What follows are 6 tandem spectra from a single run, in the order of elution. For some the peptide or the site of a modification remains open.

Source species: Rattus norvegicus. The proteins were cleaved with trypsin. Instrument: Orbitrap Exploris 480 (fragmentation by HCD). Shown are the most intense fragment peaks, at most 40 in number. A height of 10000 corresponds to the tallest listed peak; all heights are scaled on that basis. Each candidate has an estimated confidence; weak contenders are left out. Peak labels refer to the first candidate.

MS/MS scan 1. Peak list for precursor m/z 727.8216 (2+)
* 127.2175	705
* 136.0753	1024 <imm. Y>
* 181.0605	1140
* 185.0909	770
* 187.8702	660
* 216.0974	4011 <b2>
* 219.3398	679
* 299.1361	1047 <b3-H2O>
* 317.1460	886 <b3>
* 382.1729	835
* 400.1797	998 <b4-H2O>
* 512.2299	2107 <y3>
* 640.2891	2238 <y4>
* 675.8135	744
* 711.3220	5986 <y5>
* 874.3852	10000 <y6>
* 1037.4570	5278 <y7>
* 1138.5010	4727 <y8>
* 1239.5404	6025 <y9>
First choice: SQTTYYAQC[Carbamidomethyl]YR[Methyl]
Conf.: strong, 90%
Elemental formula: C63H91N17O21S
Cleavages seen: 7 of 10

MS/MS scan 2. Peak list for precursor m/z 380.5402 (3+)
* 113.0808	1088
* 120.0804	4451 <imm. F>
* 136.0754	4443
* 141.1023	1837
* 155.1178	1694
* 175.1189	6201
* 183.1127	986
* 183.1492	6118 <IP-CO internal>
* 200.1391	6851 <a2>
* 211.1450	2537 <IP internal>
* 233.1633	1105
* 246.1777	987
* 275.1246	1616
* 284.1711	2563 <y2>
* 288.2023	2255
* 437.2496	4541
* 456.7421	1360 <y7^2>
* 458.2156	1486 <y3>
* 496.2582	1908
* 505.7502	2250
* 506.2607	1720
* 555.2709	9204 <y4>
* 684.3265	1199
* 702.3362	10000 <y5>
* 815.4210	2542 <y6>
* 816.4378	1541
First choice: NIPIFPC[Propionamide]HK
Conf.: strong, 90%
Elemental formula: C53H82N14O12S
Cleavages seen: 6 of 8

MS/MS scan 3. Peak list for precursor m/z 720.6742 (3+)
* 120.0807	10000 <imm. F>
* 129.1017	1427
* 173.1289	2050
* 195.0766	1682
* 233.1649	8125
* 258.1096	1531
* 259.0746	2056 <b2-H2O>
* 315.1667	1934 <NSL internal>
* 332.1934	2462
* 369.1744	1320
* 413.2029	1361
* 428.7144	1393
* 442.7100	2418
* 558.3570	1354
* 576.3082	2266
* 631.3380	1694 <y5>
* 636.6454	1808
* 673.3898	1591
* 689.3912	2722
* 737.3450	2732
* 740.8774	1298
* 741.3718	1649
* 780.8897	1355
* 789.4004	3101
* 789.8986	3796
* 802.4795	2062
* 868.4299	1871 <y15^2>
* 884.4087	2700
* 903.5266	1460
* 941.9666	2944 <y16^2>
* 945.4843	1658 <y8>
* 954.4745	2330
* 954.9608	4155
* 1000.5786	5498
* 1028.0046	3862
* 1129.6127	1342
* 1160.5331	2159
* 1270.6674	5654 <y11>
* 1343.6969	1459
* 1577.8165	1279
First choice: EM[Oxidation]FAQEHPEVNSLEEVVR isolated at M+1
Conf.: moderate, 75%

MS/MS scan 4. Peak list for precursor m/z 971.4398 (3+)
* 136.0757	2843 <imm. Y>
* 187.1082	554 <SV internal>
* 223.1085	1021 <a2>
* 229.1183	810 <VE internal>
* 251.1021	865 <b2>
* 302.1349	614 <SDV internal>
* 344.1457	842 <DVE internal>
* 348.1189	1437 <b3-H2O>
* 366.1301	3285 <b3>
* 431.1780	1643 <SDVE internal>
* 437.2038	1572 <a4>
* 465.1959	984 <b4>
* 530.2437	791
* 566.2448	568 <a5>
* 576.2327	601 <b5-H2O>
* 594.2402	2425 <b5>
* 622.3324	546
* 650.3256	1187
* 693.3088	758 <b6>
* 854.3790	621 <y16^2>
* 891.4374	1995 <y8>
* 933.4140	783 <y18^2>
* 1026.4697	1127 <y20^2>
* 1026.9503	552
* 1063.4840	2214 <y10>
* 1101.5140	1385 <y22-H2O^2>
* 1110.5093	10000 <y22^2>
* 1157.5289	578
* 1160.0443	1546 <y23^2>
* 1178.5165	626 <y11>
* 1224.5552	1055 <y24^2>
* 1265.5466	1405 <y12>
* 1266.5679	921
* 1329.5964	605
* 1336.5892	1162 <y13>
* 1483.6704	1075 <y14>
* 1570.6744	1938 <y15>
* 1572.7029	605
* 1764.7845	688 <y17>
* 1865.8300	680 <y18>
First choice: YSDVEVPASVTGHSFASDGDSGTC[Propionamide]SPLR
Conf.: moderate, 65%

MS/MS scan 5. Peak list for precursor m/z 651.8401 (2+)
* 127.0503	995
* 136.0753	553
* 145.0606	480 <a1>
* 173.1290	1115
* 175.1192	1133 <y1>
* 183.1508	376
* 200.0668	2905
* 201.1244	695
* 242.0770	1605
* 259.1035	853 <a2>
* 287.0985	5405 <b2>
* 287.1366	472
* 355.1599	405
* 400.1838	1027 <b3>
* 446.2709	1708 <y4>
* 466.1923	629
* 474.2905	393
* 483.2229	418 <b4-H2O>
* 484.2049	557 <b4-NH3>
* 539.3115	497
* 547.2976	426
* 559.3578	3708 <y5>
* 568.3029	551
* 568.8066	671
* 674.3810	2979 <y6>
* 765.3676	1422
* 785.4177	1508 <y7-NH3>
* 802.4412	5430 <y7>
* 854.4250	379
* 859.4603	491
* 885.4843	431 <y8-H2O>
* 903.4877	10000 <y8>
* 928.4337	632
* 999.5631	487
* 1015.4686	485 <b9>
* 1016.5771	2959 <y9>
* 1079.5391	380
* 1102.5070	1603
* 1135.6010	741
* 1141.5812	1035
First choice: [Carbamidomethyl]-DNLTQDLGTLR
Conf.: very weak, 30%
Runners-up: D[Carbamidomethyl]NLTQDLGTLR - very weak, 5%
Same sequence; the site is what is uncertain.

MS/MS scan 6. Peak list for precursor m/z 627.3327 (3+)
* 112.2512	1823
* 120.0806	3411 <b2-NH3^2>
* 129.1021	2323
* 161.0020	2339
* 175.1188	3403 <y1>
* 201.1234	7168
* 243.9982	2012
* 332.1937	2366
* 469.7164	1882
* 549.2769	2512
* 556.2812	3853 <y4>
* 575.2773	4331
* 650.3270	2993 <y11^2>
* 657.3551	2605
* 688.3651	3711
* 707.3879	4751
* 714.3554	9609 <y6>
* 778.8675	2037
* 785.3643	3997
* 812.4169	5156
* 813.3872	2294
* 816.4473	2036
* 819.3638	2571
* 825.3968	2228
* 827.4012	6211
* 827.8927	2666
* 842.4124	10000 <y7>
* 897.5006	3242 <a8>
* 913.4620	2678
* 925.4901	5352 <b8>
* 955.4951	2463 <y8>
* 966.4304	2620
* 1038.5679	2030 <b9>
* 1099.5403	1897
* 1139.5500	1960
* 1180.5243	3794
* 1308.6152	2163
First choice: VRLPDGC[Propionamide]LLQGTFYAR
Conf.: very weak, 35%